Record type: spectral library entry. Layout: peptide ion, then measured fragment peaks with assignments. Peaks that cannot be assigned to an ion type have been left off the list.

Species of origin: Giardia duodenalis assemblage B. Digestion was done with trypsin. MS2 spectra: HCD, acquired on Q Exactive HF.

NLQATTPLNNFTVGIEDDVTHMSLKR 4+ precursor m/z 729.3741
200.14 60 a2
201.12 6 internal-TV
211.14 4 internal-PL
228.13 25 b2
229.09 9 internal-NN
234.12 6 internal-NF-CO
242.15 5 internal-LQ
249.12 4 internal-FT
258.15 7 internal-TVG
262.12 5 internal-NF
303.21 6 y2
325.19 14 internal-PLN
338.18 3 b3-H2O
339.17 7 b3-NH3
356.19 27 b3
386.22 7 y6++
416.30 3 y3
427.23 14 b4
436.74 4 y7++
439.23 13 internal-PLNN
486.28 5 y8++
503.33 15 y4
510.27 4 b5-H2O
528.28 8 b5
543.79 10 y9++
586.30 8 internal-PLNNF
601.30 11 y10++
611.31 20 b6-H2O
629.33 8 b6
634.37 17 y5
656.82 6 y11-H2O++
665.83 29 y11++
708.36 4 b7-H2O
722.37 19 y12++
741.88 5 y13-H2O++
742.37 5 y13-NH3++
750.88 100 y13++
762.72 12 y20+++
771.43 17 y6
791.40 5 y14-H2O++
800.41 51 y14++
839.46 5 b8
841.93 4 y15-H2O++
842.43 5 y15-NH3++
850.94 65 y15++
872.48 32 y7
915.96 4 y16-NH3++
924.48 17 y16++
971.55 12 y8
972.98 3 y17-NH3++
973.48 4 y17-NH3++ iso1
981.49 9 y17++
1030.00 7 y18-NH3++
1038.51 8 y18++
1050.53 3 b10-NH3
1067.54 7 b10
1086.57 11 y9
1135.06 6 y20-NH3++
1143.58 6 y20++
1144.09 10 y20++ iso1
1201.60 16 y10
1330.64 25 y11
1500.75 16 y13
1599.80 4 y14
Estimated confidence: near certain

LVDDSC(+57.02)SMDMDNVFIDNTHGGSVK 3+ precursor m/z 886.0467
185.16 100 a2
187.11 4 y4-NH3++
213.16 37 b2
216.10 5 internal-NT
219.08 5 internal-SM
230.08 4 internal-DN
231.06 4 internal-DD
247.07 4 internal-MD
248.07 5 internal-SC(+57.02)
318.09 8 internal-DDS
328.19 10 b3
334.11 4 internal-SMD
390.24 4 y4
443.21 5 b4
447.25 20 y5
494.14 4 internal-C(+57.02)SMD
514.26 9 y10++
584.31 13 y6
587.80 9 y11++
685.37 8 y7
799.41 23 y8
874.89 4 y16++
914.43 42 y9
940.42 4 y17++
983.94 8 y18++
1009.50 5 y10-H2O
1010.48 6 y10-NH3
1027.52 41 y10
1156.57 5 y11-H2O
1174.58 68 y11
1213.97 5 y22-NH3++
1222.48 7 y22++
1273.65 8 y12
1387.69 8 y13
1502.70 8 y14
Estimated confidence: near certain

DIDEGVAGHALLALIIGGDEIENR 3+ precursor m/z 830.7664
171.11 4 internal-VA
175.12 16 y1
185.13 6 internal-AL
187.07 3 internal-EG
199.18 10 internal-LL-CO
201.12 7 a2
215.14 3 internal-EI-CO
227.18 6 internal-LL
228.14 4 internal-GVA
229.12 5 b2
243.14 3 internal-EI
244.09 2 internal-EN
245.08 4 internal-DE
272.14 3 y2-NH3
289.16 14 y2
298.21 2 internal-ALL
302.10 3 internal-DEG
344.15 2 b3
401.17 2 y3-NH3
418.21 8 y3
501.75 3 y9++
531.29 6 y4
539.76 6 b11++
596.30 11 b12++
629.28 2 b6
631.82 21 b13++
660.34 10 y5
688.37 4 b14++
775.36 8 y6
832.38 31 y7
872.39 3 y8-NH3
889.40 100 y8
894.40 4 b9
965.43 11 b10
1002.48 53 y9
1078.52 20 b11
1115.57 15 y10
1191.60 14 b12
1262.64 45 b13
1375.72 31 b14
1488.80 8 b15
Estimated confidence: near certain

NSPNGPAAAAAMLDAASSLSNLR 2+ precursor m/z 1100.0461
174.09 5 a2
175.12 20 y1
184.11 5 internal-PN-CO
202.08 10 b2
212.10 28 internal-PN
226.12 5 internal-GPA
228.13 4 internal-NL
240.13 6 internal-PAA
269.12 24 internal-PNG
281.12 6 b3-H2O
288.20 7 y2
297.16 4 internal-GPAA
299.13 7 b3
311.17 7 internal-PAAA
366.18 5 internal-PNGP
382.21 6 internal-PAAAA
402.24 9 y3
437.21 18 internal-PNGPA
452.19 6 b5-H2O
453.17 9 b5-NH3
453.24 5 internal-PAAAAA
470.20 8 b5
489.28 24 y4
508.25 17 internal-PNGPAA
602.36 8 y5
620.28 7 b7-H2O
621.26 12 b7-NH3
638.30 5 b7
689.39 18 y6
691.32 9 b8-H2O
692.30 19 b8-NH3
709.33 11 b8
762.36 8 b9-H2O
763.34 15 b9-NH3
776.43 39 y7
780.37 10 b9
834.37 9 b10-NH3
847.46 30 y8
851.40 8 b10
852.40 8 b10 iso1
905.41 9 b11-NH3
918.50 61 y9
922.43 6 b11
990.51 7 y21-H2O++
991.00 11 y21-NH3++
999.51 54 y21++
1033.53 61 y10
1043.02 5 y22++
1053.49 4 b12
1146.61 55 y11
1277.65 73 y12
1348.69 87 y13
1419.73 100 y14
1490.76 99 y15
1561.80 41 y16
1632.85 8 y17
1729.89 29 y18
1786.91 21 y19
1900.96 7 y20
Estimated confidence: near certain

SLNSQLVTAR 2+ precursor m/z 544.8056
84.04 10 immonium Q-NH3
86.10 100 immonium L/I
87.06 12 immonium N
101.07 9 immonium Q
158.09 4 y1-NH3
173.13 33 a2
175.12 26 y1
183.11 3 b2-H2O
201.12 10 b2
246.16 23 y2
315.17 3 b3
329.18 3 internal-SQL
347.20 4 y3
446.27 4 y4
559.36 5 y5
687.42 4 y6
774.44 5 y7
888.49 12 y8
Estimated confidence: near certain

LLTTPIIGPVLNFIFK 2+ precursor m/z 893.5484
129.10 12 y1-H2O
130.09 7 y1-NH3
147.11 9 y1
169.13 4 internal-PV-CO
171.11 5 internal-IG
175.11 7 internal-TT-CO
181.10 4 internal-TP-H2O
183.15 66 internal-PI-CO
185.09 49 internal-TT-H2O
197.13 6 internal-PV
199.11 4 internal-TP
199.18 58 a2
203.10 5 internal-TT
211.14 62 internal-PI
215.14 8 internal-LT
227.18 57 b2
254.15 5 internal-GPV
268.17 4 internal-IGP
284.20 5 internal-IIG
294.18 25 y2
310.21 39 b3-H2O
312.19 14 internal-TPI
324.23 23 internal-PII
328.22 19 b3
367.24 11 internal-IGPV
375.20 7 internal-LNF
381.25 8 internal-PIIG
407.26 7 y3
411.26 41 b4-H2O
413.24 5 internal-LTTP
424.25 4 internal-PVLN
425.27 6 internal-TPII
429.27 5 b4
508.31 10 b5-H2O
526.32 6 b5
554.33 11 y4
571.32 5 internal-PVLNF
577.37 9 internal-PIIGPV
621.40 7 b6-H2O
668.38 18 y5
679.42 6 y12++
781.46 15 y6
977.58 43 y8
1034.60 100 y9
1147.69 60 y10
1260.76 5 y11
1357.82 84 y12
1458.86 7 y13
1559.91 5 y14
Estimated confidence: near certain